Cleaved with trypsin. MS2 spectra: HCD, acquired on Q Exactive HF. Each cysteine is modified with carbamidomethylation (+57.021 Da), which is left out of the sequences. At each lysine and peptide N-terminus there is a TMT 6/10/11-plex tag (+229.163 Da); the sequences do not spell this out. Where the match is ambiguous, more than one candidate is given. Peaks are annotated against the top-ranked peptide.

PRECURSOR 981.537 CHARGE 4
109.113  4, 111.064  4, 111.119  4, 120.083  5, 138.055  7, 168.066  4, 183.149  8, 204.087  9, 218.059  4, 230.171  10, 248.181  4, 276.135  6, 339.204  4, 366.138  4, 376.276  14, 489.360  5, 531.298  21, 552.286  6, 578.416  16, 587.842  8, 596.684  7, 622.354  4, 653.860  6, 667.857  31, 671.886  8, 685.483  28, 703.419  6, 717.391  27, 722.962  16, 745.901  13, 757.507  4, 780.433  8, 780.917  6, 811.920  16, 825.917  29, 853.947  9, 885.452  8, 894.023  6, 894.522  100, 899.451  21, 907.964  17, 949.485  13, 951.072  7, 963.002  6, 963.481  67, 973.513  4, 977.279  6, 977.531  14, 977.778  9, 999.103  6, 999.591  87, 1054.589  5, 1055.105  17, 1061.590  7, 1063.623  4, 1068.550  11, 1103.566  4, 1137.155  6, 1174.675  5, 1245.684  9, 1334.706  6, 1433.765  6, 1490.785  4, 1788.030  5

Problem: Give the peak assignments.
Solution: 120.08 = imm F, 218.06 = GC internal, 230.17 = cleaved tag, 276.14 = FQ internal, 339.20 = QPI internal, 376.28 = y1, 489.36 = y2, 531.30 = b5++, 578.42 = y6++, 587.84 = b6++, 596.68 = y12+++, 667.86 = b7++, 685.48 = y4, 717.39 = b8++, 722.96 = y9++, 745.90 = b9++, 825.92 = b10++, 894.52 = y12++, 899.45 = b11++, 951.07 = y13++, 963.48 = b12++, 977.28 = precursor-NH3++++, 977.53 = precursor-NH3++++ iso1, 977.78 = precursor-NH3++++ iso2, 999.59 = y14++, 1055.11 = y15-NH3++, 1061.59 = b5, 1063.62 = y15++, 1068.55 = b14++, 1137.16 = y16++, 1174.68 = b6, 1245.68 = y18++, 1334.71 = b7, 1433.77 = b8, 1490.79 = b9, 1788.03 = y12

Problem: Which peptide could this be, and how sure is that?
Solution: KTEEDLCVGCFQPIPMDSSDLKPVLK
Confidence: 99%

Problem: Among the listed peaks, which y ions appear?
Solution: y1, y2, y4, y6, y9, y12, y13, y14, y15, y16 and y18.

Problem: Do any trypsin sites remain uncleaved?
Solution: Total missed: 1 (after K1).

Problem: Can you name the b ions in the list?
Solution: b5, b6, b7, b8, b9, b10, b11, b12 and b14.